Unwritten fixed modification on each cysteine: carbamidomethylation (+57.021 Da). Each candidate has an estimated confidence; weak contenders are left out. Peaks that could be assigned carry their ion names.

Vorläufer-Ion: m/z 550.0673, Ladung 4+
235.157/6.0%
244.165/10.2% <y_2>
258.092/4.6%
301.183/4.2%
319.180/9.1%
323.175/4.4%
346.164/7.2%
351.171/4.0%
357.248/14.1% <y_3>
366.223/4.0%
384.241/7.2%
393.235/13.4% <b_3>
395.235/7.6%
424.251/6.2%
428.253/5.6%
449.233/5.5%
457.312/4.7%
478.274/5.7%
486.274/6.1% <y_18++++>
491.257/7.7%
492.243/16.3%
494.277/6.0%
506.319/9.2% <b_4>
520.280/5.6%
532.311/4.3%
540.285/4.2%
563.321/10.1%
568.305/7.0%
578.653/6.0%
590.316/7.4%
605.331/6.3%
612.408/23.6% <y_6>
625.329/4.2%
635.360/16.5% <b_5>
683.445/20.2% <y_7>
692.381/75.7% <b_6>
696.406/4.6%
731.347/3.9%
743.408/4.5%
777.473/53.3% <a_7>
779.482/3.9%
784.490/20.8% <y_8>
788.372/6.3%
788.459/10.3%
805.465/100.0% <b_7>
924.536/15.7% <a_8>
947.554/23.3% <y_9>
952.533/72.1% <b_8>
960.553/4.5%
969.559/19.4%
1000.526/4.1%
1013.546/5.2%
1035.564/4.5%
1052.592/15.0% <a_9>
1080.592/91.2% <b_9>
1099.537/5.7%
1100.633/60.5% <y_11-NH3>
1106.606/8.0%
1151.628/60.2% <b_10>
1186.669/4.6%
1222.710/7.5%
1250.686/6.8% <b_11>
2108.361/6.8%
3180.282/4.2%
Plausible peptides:
1) RVHLEGIFQAVYTAGVVLPK (prob. 99%)
Modifications: none; Formula: C103H165N27O26; Calculated monoisotopic mass: 2196.2419 Da; Error: -0.8 ppm; Backbone bonds with an ion: 15 of 19; Protein: Glycylpeptide N-tetradecanoyltransferase 1 (Nmt1, O70310); Organism: Mus musculus; Order not fixed by the main ion series: R1-V2, G15-V17, P19-K20

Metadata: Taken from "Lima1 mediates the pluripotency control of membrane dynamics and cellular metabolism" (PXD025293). Species of origin: Mus musculus. The sample: treatment: proximity-dependent biotinylation of Lima1 interactors; extract: anti-biotin antibody enrichment of biotinylated peptides. Digestion enzyme: trypsin. Instrument for these spectra: timsTOF Pro. Processing: isotope clusters collapsed and converted to charge 1; other peaks left as measured.